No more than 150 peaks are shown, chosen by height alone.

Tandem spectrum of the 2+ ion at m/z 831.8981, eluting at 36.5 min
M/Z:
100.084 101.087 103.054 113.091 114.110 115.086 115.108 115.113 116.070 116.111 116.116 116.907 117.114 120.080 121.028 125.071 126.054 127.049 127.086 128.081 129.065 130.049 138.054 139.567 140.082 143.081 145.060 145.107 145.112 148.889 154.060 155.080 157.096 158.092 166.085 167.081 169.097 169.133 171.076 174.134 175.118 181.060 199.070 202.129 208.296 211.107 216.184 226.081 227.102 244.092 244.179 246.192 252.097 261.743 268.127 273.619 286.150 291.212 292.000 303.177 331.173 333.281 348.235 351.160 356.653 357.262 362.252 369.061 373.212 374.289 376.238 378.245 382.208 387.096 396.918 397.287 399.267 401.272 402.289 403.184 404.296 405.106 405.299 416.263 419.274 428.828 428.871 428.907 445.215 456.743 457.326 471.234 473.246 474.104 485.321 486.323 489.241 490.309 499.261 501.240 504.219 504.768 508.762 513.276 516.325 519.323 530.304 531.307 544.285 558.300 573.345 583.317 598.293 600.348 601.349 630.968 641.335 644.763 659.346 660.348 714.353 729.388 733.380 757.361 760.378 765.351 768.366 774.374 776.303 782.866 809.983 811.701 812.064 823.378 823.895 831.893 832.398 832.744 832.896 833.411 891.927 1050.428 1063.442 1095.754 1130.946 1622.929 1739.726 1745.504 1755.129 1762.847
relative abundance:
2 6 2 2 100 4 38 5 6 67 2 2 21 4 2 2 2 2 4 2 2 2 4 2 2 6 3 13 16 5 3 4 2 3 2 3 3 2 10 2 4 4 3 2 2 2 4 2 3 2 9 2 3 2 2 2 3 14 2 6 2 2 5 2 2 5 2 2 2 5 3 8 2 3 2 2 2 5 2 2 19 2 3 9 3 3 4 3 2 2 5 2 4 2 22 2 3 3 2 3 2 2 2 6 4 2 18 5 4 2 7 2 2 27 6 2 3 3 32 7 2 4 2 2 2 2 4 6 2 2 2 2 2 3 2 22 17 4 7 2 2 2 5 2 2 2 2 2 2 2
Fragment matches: {"175.118": "y1", "303.177": "y2", "416.263": "y3", "530.304": "y4", "659.346": "y5", "774.374": "y6", "1063.442": "y8", "244.179": "b1", "357.262": "b2", "485.321": "b3", "600.348": "b4", "760.378": "b5", "158.092": "y1-NH3", "286.150": "y2-NH3", "513.276": "y4-NH3", "641.335": "y5-H2O", "644.763": "y10-H2O++", "583.317": "b4-NH3", "216.184": "a1", "457.326": "a3", "823.378": "precursor-NH3++", "831.893": "precursor++", "387.096": "int. DC(cam)E-H2O", "405.106": "int. DC(cam)E", "114.110": "reporter", "115.108": "reporter", "115.113": "reporter", "116.111": "reporter", "116.116": "reporter", "117.114": "reporter", "486.323": "b3 M+1", "531.307": "y4 M+1", "601.349": "b4 M+1", "660.348": "y5 M+1", "832.398": "precursor++ M+1", "832.896": "precursor++ M+2"}
Best hit: (itraq4)-VIQDC(cam)EDENIQR 99%
PTMs: an iTRAQ 4-plex tag on the N-terminus and carbamidomethylation on C5 | Molecular formula: C64[13C]3H111N20[15N]O26S | Calculated monoisotopic mass: 1661.7801 Da | Matched intensity: 57% | Backbone bonds with an ion: 11 of 11 | Source protein: Integrin alpha-1 (ITGA1, P56199) | Residues: 293-304 | Organism: Homo sapiens

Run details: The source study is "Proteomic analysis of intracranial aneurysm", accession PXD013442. Organism of origin: Homo sapiens. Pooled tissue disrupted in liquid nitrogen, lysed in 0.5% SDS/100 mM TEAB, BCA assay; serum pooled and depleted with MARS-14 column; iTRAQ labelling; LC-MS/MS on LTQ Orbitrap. The sample: material: brain vessel tissue; groups in itraq mix: control and three intracranial aneurysm subgroups (pooled). The protease here was trypsin. Peptides were fragmented with HCD and the spectra were recorded on LTQ Orbitrap.